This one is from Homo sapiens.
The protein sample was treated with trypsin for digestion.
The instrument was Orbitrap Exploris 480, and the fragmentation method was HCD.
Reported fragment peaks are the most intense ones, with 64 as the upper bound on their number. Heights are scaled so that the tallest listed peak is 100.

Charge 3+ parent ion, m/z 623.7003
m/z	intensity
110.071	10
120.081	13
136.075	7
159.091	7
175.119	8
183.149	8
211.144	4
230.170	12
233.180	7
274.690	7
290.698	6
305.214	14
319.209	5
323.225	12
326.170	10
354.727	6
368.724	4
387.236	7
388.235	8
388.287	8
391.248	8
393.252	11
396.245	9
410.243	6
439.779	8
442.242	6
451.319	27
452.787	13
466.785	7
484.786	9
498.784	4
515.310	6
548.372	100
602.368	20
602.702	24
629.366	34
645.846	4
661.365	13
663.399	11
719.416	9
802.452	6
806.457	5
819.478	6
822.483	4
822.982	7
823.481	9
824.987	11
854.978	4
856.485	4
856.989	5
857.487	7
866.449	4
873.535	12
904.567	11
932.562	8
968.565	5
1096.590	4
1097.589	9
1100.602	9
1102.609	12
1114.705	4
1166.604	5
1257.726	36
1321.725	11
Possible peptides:
* (tmtpro)-RFQM(ox)IPLDPK(tmtpro) | firm
Theoretical neutral mass: 1868.0839 Da | Mass error: -2.6 ppm | Share of listed intensity explained: 49% | Bond coverage: 6 of 9 | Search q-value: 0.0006 | Organism: Homo sapiens | Observed mass: 1868.079 Da | Order taken from the database: R1-Q3, P6-L7
Labelled peaks: 120.081 is imm(F), 274.690 is y2 2+, 305.214 is intact tag, 326.170 is int PLD, 368.724 is b3 2+, 442.242 is b4 2+, 451.319 is y1, 498.784 is b5 2+, 548.372 is y2, 602.368 is p-CH4SO 3+, 602.702 is p-CH4SO 3+ iso1, 661.365 is b8 2+, 663.399 is y3, 719.416 is b3-NH3, 819.478 is b4-CH4SO, 866.449 is b4-NH3, 873.535 is y5, 932.562 is b5-CH4SO, 1257.726 is b8-CH4SO, 1321.725 is b8